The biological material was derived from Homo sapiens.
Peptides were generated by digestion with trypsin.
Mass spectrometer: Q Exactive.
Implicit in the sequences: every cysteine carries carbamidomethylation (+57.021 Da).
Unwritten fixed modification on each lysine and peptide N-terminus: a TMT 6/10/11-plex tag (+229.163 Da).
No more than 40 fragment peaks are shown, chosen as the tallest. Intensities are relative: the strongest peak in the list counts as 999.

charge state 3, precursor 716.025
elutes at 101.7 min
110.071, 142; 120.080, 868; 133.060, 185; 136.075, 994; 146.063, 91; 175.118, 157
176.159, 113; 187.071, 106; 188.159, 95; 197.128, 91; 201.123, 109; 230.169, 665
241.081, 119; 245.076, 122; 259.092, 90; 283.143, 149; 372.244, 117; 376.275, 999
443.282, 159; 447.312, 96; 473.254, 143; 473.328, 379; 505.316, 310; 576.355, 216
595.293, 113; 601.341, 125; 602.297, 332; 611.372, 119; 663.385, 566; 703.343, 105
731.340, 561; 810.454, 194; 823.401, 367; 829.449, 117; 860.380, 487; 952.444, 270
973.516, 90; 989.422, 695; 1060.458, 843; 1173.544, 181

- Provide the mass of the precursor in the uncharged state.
  It comes to 2145.053 Da, via (m/z − 1.00728) × 3.

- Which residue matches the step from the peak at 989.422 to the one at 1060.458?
  A gap of 71.036 fits alanine (A), residue mass 71.037.

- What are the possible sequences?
  NEEEEEAIYFSAEK
Confidence in the match: 0.99

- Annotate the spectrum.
  120.080 → imm. F
136.075 → imm. Y
230.169 → intact tag
241.081 → internal EE-H2O
259.092 → internal EE
376.275 → y1
473.254 → b2
505.316 → y2
576.355 → y3
602.297 → b3
663.385 → y4
703.343 → a4
731.340 → b4
810.454 → y5
860.380 → b5
973.516 → y6
989.422 → b6
1060.458 → b7
1173.544 → b8